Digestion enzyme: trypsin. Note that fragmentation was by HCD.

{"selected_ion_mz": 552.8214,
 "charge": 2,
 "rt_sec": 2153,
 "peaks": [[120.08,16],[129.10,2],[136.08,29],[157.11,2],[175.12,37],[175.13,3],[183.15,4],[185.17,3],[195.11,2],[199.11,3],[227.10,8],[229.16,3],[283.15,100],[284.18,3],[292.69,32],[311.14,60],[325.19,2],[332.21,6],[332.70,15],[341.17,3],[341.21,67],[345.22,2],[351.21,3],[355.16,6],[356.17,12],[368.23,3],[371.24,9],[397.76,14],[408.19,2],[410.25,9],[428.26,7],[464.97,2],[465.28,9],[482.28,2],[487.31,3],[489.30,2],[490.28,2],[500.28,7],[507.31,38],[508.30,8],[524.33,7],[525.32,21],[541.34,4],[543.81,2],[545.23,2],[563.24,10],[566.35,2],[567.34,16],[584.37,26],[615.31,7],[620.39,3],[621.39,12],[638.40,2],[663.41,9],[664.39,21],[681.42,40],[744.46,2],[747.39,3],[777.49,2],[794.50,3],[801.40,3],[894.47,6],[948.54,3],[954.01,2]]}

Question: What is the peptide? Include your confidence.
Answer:
1. YFLPPGVRR (prob. 99%)

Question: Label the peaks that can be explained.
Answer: 175.12 = y_1, 487.31 = y_4, 584.37 = y_5, 292.69 = y_5(2+), 681.42 = y_6, 341.21 = y_6(2+), 794.50 = y_7, 397.76 = y_7(2+), 311.14 = b_2, 157.11 = y_1-18, 567.34 = y_5-17, 284.18 = y_5-17(2+), 664.39 = y_6-17, 332.70 = y_6-17(2+), 283.15 = a_2, 543.81 = prec-18(2+), 195.11 = internal PP, 351.21 = internal PPGV, 410.25 = internal PGVR, 507.31 = internal PPGVR, 120.08 = imm(F), 136.08 = imm(Y)

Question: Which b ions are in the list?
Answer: b2.

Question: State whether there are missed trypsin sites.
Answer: 1 in total, after R8.

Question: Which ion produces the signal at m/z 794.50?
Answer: m/z 794.50 is y_7: the last 7 residues (LPPGVRR), charge 1+.

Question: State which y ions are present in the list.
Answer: y1, y4, y5, y6 and y7.